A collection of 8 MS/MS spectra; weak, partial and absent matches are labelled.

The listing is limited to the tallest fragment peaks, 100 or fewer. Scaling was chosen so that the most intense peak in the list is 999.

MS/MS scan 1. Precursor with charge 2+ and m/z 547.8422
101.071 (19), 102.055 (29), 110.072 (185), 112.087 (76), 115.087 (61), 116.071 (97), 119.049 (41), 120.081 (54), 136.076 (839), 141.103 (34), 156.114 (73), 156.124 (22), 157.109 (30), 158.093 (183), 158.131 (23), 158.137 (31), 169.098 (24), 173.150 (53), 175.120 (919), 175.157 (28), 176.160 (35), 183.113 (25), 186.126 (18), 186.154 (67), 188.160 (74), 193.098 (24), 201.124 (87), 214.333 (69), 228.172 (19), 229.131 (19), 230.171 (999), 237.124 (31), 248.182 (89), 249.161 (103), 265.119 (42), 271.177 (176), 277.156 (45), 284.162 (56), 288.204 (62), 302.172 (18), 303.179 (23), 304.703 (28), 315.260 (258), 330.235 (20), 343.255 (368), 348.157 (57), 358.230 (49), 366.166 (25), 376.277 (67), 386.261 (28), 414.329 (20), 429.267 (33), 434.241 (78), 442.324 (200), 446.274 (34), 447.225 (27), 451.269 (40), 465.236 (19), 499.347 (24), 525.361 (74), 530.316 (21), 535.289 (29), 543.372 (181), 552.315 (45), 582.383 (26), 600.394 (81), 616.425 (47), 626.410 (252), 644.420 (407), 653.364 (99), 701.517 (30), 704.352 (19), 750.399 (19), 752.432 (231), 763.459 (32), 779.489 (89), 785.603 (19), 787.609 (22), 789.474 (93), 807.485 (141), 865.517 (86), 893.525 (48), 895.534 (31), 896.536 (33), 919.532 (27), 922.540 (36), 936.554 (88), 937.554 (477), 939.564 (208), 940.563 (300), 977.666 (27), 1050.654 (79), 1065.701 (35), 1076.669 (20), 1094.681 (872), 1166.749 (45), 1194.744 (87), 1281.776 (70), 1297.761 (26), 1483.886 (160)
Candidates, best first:
1. [+229.1629]-IVTTYIR: 90%
Monoisotopic mass: 1093.6698 Da | Stretches of unproven order: none
Peak annotations:
immonium R-NH3 112.09
immonium Y 136.08
y1-H2O 157.11
y1-NH3 158.09
y1 175.12
internal-VT-H2O 183.11
internal-VT 201.12
intact tag 230.17
internal-TY-CO 237.12
internal-YI-CO 249.16
internal-TY 265.12
y2-NH3 271.18
internal-YI 277.16
internal-VTT-H2O 284.16
y2 288.20
internal-VTT 302.17
a1 315.26
b1 343.26
internal-TTY-H2O 348.16
internal-TTY 366.17
a2 414.33
y3-NH3 434.24
b2 442.32
y3 451.27
internal-VTTY 465.24
b3-H2O 525.36
y4-NH3 535.29
b3 543.37
y4 552.32
a4 616.43
b4-H2O 626.41
b4 644.42
y5 653.36
y6 752.43
a5 779.49
b5-H2O 789.47
b5 807.49
precursor 1094.68

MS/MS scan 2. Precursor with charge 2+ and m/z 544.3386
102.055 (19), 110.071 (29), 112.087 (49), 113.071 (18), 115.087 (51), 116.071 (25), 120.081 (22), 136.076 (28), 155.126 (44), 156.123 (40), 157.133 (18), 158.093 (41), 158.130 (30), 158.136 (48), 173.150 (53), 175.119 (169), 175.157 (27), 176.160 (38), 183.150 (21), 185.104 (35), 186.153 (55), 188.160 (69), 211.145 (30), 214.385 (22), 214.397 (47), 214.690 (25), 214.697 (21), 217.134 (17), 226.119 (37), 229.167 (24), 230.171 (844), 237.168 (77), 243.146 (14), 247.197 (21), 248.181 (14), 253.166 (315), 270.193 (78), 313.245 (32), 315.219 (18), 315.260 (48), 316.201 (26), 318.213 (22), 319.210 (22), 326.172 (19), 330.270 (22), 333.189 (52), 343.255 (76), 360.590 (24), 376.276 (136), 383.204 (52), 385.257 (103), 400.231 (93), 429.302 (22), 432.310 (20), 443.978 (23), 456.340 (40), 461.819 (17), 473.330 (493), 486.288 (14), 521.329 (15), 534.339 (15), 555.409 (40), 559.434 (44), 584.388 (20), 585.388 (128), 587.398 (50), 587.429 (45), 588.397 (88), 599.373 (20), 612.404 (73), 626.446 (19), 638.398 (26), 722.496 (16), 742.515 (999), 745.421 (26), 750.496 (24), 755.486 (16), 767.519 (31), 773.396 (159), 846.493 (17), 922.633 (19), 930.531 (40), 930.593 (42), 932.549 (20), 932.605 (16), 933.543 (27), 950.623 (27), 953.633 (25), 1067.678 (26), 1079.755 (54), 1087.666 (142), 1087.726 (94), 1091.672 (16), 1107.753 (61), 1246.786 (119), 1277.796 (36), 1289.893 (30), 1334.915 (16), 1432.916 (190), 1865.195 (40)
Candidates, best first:
1. [+229.1629]-ILVAEGTR: 70%
Peak annotations:
immonium E 102.06
immonium R-NH3 112.09
y1-NH3 158.09
y1 175.12
intact tag 230.17
a1 315.26
y3 333.19
b1 343.26
b2 456.34
b3 555.41
b4 626.45
y7 745.42
b5 755.49
precursor 1087.67

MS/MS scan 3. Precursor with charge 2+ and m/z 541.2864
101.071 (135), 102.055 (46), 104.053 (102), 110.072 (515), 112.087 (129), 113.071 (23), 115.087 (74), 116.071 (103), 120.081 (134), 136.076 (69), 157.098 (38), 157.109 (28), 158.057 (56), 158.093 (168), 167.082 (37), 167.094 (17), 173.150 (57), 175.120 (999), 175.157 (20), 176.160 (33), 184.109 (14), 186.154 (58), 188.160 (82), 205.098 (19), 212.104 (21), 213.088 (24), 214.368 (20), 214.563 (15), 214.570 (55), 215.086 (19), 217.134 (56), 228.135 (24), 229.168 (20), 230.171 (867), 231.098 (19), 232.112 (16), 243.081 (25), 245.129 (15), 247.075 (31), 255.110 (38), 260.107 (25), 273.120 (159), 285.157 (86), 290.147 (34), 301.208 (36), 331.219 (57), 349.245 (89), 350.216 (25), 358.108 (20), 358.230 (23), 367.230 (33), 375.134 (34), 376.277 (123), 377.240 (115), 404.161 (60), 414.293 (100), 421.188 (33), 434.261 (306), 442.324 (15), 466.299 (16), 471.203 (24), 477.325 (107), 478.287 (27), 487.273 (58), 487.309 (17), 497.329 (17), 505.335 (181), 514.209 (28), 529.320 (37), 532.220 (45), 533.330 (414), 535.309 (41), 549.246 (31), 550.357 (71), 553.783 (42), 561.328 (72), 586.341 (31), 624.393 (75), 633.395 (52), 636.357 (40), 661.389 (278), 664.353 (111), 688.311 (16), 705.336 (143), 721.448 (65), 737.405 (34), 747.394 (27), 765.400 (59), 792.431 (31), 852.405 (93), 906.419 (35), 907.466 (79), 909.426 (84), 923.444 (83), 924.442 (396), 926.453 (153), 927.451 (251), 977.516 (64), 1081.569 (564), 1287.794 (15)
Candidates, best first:
1. [+229.1629]-FGVQMDR: 80%
Peak annotations:
immonium Q 101.07
immonium M 104.05
immonium R-NH3 112.09
immonium F 120.08
y1-H2O 157.11
y1-NH3 158.09
y1 175.12
intact tag 230.17
y2-NH3 273.12
internal-GVQ 285.16
y2 290.15
a1 349.25
internal-QMD 375.13
b1 377.24
y3-NH3 404.16
y3 421.19
b2 434.26
a3 505.34
y4-NH3 532.22
b3 533.33
y4 549.25
a4 633.40
b4 661.39
y6-NH3 688.31
y6 705.34
b5 792.43
b6 907.47
precursor 1081.57

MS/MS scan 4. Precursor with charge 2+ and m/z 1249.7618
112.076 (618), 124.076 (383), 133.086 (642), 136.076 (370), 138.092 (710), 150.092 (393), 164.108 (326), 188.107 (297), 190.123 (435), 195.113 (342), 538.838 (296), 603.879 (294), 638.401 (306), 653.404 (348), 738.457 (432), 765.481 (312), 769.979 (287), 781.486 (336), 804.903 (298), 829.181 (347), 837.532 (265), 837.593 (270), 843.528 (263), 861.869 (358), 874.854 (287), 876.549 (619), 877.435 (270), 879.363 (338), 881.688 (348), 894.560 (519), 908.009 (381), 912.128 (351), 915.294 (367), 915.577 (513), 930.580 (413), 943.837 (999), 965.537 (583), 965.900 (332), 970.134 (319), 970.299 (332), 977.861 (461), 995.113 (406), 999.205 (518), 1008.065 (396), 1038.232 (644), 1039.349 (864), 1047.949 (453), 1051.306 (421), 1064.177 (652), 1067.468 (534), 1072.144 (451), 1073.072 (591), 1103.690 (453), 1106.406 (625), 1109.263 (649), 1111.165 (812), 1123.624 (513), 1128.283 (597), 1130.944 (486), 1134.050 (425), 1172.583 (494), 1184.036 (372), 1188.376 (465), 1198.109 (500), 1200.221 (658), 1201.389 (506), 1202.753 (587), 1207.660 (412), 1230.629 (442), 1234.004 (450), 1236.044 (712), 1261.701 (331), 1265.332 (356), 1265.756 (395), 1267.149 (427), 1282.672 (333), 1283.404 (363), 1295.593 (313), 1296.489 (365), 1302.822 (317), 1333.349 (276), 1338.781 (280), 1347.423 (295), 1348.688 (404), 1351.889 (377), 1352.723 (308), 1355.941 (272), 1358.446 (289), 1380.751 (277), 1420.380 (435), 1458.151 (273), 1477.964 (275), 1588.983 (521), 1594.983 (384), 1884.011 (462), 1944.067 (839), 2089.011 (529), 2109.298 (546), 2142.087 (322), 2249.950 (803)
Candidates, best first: unknown

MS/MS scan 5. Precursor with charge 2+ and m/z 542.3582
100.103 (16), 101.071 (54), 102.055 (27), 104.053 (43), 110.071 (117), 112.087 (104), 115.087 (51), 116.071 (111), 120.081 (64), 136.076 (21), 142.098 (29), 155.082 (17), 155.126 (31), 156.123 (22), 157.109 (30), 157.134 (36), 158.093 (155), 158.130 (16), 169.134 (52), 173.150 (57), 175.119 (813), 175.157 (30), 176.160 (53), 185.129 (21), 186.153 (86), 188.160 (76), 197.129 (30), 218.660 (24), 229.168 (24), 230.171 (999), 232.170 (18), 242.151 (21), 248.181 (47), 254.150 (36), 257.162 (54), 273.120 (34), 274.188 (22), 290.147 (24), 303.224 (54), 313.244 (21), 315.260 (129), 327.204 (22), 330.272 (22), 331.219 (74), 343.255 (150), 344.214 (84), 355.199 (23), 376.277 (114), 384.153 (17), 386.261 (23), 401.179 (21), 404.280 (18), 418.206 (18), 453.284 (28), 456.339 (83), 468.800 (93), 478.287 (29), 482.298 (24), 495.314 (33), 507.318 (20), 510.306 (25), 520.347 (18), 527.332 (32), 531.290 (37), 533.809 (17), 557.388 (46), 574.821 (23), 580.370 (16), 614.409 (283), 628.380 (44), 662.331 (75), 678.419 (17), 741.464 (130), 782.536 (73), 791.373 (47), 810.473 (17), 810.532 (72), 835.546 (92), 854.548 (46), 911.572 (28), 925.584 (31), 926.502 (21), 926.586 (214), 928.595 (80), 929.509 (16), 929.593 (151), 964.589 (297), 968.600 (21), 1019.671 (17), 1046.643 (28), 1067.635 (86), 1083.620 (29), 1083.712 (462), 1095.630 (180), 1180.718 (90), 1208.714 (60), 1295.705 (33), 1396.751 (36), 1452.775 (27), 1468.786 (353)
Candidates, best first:
1. [+229.1629]-LLTGPVVR: 65%
2. [+229.1629]-ILTGPVVR: 15%
Peak annotations (best match):
immonium R-NH3 112.09
y1-H2O 157.11
y1-NH3 158.09
y1 175.12
intact tag 230.17
internal-GPV 254.15
y2-NH3 257.16
y2 274.19
a1 315.26
b1 343.26
internal-TGPV 355.20
y4-NH3 453.28
b2 456.34
y5-NH3 510.31
y5 527.33
b3 557.39
b4 614.41
y6 628.38
y7 741.46
a6 782.54
b6 810.53
precursor 1083.71

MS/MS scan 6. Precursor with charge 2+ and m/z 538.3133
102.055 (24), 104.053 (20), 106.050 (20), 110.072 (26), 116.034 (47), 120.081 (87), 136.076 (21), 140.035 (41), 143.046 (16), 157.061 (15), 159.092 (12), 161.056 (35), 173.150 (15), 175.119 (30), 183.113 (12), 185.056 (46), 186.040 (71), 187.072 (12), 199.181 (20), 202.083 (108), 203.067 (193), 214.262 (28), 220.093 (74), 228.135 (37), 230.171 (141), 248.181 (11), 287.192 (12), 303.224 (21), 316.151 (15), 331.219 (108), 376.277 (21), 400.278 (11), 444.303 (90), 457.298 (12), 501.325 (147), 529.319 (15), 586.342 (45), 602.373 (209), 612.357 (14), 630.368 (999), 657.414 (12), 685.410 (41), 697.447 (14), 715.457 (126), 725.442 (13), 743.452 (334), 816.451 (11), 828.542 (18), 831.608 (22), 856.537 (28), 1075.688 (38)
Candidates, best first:
1. [+229.1629]-TLGELLNS: 95%
Monoisotopic mass: 1074.6124 Da | Stretches of unproven order: none
Peak annotations:
immonium E 102.06
y1 106.05
internal-GE 187.07
y2-H2O 202.08
y2-NH3 203.07
y2 220.09
internal-LN 228.14
intact tag 230.17
a1 303.22
y3-NH3 316.15
b1 331.22
b2 444.30
b3 501.33
a4 602.37
b4-H2O 612.36
b4 630.37
a5 715.46
b5-H2O 725.44
b5 743.45
a6 828.54
b6 856.54

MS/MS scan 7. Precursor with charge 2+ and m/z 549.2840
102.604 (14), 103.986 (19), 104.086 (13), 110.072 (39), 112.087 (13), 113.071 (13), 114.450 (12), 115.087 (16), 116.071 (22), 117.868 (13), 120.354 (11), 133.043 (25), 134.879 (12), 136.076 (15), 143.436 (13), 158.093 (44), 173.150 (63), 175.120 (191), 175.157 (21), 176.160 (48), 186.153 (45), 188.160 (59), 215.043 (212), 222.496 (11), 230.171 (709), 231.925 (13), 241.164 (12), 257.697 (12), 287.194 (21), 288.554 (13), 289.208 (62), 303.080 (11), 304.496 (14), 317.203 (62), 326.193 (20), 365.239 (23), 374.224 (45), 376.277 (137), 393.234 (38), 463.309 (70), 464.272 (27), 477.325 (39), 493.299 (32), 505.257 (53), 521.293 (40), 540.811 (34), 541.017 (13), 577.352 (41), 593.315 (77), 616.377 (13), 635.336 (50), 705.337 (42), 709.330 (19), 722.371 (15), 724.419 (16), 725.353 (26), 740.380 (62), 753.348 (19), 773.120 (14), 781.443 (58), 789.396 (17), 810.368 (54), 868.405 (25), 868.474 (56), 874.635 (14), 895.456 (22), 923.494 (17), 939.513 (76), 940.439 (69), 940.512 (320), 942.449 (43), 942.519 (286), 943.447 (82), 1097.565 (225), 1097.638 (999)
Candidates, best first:
1. [+229.1629]-YAEC[+57.0215]GLR: 70%
Peak annotations:
immonium R-NH3 112.09
immonium C(cam) 133.04
immonium Y 136.08
y1-NH3 158.09
y1 175.12
intact tag 230.17
a1 365.24
b1 393.23
b2 464.27
y4 505.26
b3 593.32
y6 705.34
a4 725.35
b4 753.35
b5 810.37
precursor 1097.57

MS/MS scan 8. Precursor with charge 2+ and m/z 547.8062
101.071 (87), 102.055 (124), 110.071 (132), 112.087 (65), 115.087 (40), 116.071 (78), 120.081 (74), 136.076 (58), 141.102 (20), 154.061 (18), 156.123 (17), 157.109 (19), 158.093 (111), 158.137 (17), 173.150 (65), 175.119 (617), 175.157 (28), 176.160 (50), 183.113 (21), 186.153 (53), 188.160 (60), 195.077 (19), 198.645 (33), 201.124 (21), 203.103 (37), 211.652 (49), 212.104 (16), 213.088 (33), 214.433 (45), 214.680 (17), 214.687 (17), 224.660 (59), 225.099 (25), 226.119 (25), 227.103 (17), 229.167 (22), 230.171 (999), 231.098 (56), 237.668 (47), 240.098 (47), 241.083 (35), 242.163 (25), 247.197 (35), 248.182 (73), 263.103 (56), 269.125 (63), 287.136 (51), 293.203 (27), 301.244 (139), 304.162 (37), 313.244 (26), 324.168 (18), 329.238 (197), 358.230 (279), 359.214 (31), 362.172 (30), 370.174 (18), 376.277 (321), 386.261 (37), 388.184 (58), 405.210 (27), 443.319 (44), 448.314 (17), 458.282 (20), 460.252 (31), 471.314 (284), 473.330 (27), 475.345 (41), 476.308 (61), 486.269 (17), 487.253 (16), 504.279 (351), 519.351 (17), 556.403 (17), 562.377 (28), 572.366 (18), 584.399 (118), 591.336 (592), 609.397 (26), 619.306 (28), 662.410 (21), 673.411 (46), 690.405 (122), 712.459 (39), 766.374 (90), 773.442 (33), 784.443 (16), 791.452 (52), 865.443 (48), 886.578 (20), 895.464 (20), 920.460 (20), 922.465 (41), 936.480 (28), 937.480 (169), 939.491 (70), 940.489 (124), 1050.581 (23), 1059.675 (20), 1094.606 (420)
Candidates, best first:
1. [+229.1629]-VFDVTER: 90%
Monoisotopic mass: 1093.5971 Da | Stretches of unproven order: none
Peak annotations:
immonium E 102.06
immonium R-NH3 112.09
immonium F 120.08
y1-H2O 157.11
y1-NH3 158.09
y1 175.12
intact tag 230.17
y2-NH3 287.14
a1 301.24
y2 304.16
b1 329.24
internal-FDV 362.17
y3-NH3 388.18
y3 405.21
a2 448.31
b2 476.31
y4-H2O 486.27
y4-NH3 487.25
y4 504.28
b3 591.34
y5 619.31
a4 662.41
b4 690.41
y6 766.37
b5-H2O 773.44
b5 791.45
precursor 1094.61

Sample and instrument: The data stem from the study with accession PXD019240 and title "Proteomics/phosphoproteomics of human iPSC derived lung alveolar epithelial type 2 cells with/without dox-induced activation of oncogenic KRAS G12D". Taxon: Homo sapiens. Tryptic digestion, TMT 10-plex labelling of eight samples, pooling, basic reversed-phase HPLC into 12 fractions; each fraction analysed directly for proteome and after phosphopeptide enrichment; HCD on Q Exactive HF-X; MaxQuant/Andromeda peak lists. The protease here was trypsin. Note that the instrument was Q Exactive HF-X. The peak lists were processed by MaxQuant, which moves fragments of known charge to their 1+ m/z.